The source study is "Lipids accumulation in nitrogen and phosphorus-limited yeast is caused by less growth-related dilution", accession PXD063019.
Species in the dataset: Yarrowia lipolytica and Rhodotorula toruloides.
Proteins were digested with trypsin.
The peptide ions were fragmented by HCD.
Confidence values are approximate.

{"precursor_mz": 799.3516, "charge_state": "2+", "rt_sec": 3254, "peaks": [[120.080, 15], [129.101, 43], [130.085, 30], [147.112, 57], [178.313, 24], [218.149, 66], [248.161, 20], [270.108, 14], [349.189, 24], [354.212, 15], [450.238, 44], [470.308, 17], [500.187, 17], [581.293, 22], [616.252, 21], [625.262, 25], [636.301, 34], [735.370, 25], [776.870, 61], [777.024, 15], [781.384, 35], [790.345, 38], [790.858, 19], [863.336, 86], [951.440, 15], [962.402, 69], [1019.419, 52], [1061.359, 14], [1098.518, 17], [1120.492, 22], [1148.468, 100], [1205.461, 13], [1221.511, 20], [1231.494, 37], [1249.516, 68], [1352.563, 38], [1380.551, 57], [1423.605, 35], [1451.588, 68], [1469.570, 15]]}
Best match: C[+125.0477]RDFSEVGETMAK, probability 0.99
Modified residues: N-ethylmaleimide on C1; Chemical formula: C66H104N18O24S2; Calculated monoisotopic mass: 1596.6912 Da; Cleavages seen: 9 of 12; Observed mass: 1596.689 Da
Labelled peaks: 120.080: imm. F, 129.101: y1-H2O, 130.085: y1-NH3, 147.112: y1, 218.149: y2, 349.189: y3, 450.238: y4, 500.187: b3, 616.252: b10-H2O²⁺, 625.262: b10²⁺, 636.301: y6, 735.370: y7, 790.345: p-H2O²⁺, 863.336: b6, 951.440: y9, 962.402: b7, 1019.419: b8, 1098.518: y10, 1148.468: b9, 1221.511: a10, 1231.494: b10-H2O, 1249.516: b10, 1352.563: a11, 1380.551: b11, 1423.605: a12, 1451.588: b12